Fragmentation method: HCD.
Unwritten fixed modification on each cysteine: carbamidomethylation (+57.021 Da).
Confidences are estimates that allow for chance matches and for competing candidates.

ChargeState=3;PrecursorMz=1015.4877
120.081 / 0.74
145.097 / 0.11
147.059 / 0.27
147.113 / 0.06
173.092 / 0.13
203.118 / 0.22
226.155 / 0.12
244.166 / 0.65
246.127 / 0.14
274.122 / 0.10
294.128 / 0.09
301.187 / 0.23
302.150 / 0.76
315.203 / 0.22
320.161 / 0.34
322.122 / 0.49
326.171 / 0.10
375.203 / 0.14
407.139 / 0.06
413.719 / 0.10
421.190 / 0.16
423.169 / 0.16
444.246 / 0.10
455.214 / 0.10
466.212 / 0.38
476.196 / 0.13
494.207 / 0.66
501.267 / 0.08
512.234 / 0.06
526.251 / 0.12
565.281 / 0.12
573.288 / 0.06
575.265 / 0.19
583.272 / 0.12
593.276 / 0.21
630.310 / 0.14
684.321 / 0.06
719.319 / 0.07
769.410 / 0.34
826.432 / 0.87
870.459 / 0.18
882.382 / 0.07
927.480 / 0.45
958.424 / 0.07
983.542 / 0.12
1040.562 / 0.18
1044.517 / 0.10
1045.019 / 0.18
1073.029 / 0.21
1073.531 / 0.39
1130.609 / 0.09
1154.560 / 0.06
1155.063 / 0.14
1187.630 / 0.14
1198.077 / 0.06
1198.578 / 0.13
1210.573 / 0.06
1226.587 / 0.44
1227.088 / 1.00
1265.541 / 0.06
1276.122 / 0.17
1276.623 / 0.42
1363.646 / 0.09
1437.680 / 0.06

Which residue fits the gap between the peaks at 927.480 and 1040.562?
With a residue mass of 113.084, leucine or isoleucine (L/I) matches the gap of 113.082.

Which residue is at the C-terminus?
Glycine, i.e. G.

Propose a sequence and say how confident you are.
(carb)-ATFMVGSYGPRPEEYEFLTPVEEAPKG
Reliability: 98%

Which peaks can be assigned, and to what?
1227.088 [y22++ M+1] | 826.432 [y8] | 120.081 [imm(F)] | 494.207 [b4] | 927.480 [y9] | 1226.587 [y22++] | 1276.623 [y23++ M+1] | 1073.531 [y19++ M+1] | 466.212 [a4] | 301.187 [y3] | 1073.029 [y19++] | 593.276 [b5] | 575.265 [b5-H2O] | 1045.019 [y18++ M+1] | 1040.562 [y10] | 1276.122 [y23++] | 1155.063 [y20++ M+1] | 1187.630 [y11] | 630.310 [y6] | 1198.578 [y21++ M+1] | 476.196 [b4-H2O] | 526.251 [PVEEA internal] | 565.281 [a5] | 326.171 [PVE internal] | 455.214 [PVEE internal] | 1044.517 [y18++] | 413.719 [y8++] | 501.267 [y5] | 882.382 [b8-H2O] | 719.319 [b7-H2O] | 1198.077 [y21++] | 1210.573 [b11] | 1154.560 [y20++]